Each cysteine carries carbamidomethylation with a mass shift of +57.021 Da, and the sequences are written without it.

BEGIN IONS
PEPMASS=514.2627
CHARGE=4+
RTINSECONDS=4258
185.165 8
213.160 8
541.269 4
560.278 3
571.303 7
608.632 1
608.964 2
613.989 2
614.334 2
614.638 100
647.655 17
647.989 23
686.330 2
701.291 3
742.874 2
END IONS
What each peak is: 571.30 y10 2+; 686.33 y12 2+ +DD; 742.87 y13 2+ +L; 560.28 y15 3+ +GH; 614.64 y16 3+ +Y; 647.66 y17 3+ +V; 213.16 b2 +IV; 541.27 b10 2+; 185.17 a2; 647.99 y17 3+ 13C
Assignment: IVYGHLDDPANQEIERGK (0.90)
Mods: none | Chemical formula: C89H140N26O30 | Mass error: -0.6 ppm | Matched intensity: 95% | Protein: Aconitate hydratase, mitochondrial (Aco2, Q99KI0) | Protein positions: 69-86 | Taxon: Mus musculus | Measured neutral mass: 2053.022 Da

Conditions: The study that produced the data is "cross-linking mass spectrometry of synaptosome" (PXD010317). organism=Mus musculus. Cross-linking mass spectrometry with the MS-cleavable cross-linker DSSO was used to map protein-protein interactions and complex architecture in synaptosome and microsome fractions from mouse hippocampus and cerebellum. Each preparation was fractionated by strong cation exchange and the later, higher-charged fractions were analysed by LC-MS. Recorded for this sample: run type: fraction series; strain: C57BL/6; material: hippocampus; extract: synaptosome fraction; treatment: DSSO cross-linking; fraction: SCX fraction 17. Digestion protease: trypsin. Fragmentation: CID; instrument: LTQ Orbitrap Elite.